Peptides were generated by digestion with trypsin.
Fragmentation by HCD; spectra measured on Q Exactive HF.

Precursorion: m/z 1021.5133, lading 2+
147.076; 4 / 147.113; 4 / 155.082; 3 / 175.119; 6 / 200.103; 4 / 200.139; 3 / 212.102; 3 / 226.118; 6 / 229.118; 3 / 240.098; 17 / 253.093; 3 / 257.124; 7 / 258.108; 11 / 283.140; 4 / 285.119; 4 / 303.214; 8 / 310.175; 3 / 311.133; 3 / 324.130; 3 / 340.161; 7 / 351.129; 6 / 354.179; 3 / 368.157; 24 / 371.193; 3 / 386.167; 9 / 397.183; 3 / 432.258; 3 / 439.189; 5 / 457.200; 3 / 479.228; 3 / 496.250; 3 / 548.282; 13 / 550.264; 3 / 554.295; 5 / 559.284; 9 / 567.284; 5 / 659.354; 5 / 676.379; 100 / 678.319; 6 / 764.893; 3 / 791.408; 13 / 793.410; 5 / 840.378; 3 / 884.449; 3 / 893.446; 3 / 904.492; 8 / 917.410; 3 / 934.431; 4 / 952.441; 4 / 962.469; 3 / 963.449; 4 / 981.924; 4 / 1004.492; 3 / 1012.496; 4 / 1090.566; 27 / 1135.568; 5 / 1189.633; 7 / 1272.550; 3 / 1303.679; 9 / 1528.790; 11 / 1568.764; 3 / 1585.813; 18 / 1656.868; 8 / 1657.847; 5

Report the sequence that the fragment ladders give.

The precursor's neutral mass is 2041.012 Da, given m/z 1021.5133 and charge 2+.

For the y series, read from the C-terminus and start from water plus a proton (19.018):
y1 147.113: +128.095 = K
y2 303.214: +156.101 = R
y3 432.258: +129.044 = E
y5 676.379: +244.121 = a mass that would fit F + P, or L/I + M
y6 791.408: +115.029 = D
y7 904.492: +113.084 = L/I
y8 1090.566: +186.074 = W
y9 1189.633: +99.067 = V
y10 1303.679: +114.046 = N
y12 1528.790: +225.111 = a mass that would fit P + Q
y13 1585.813: +57.023 = G
Final y -> MH+: 456.21 = an unresolved gap

Here is the b series, read from the N-terminus and starting from a proton (1.007):
b2 258.108: +257.101 = a mass that would fit A + W, or C(+57.02) + P, or E + Q
b3 386.167: +128.059 = Q
b4 457.200: +71.033 = A
b ion 952.441: +495.241 = an unresolved gap

These singly charged ions give only part of the sequence: (257.101 Da)QAG(225.111 Da)NVWLD(244.121 Da)ERK. Any L could be I.

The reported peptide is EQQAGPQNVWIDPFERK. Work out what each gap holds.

EQ weighs 257.101, for the gap of 257.101.
PQ weighs 225.111, for the gap of 225.111.
PF weighs 244.121, for the gap of 244.121.
Total: 2041.002 Da calculated, 2041.012 Da from the precursor.

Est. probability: 0.99
Marked peaks: 147.113 y1, 155.082 internal GP, 200.103 internal QA, 226.118 internal PQ, 229.118 internal ID, 240.098 b2-H2O, 257.124 internal QQ, 258.108 b2, 283.140 internal GPQ, 303.214 y2, 340.161 internal PQN, 354.179 internal QAGP, 368.157 b3-H2O, 386.167 b3, 397.183 internal GPQN, 432.258 y3, 439.189 b4-H2O, 457.200 b4, 659.354 y5-NH3, 676.379 y5, 764.893 y12^2, 791.408 y6, 793.410 y13^2, 884.449 y15-NH3^2, 904.492 y7, 934.431 b9-H2O, 952.441 b9, 1012.496 p-H2O^2, 1090.566 y8, 1189.633 y9, 1303.679 y10, 1528.790 y12, 1585.813 y13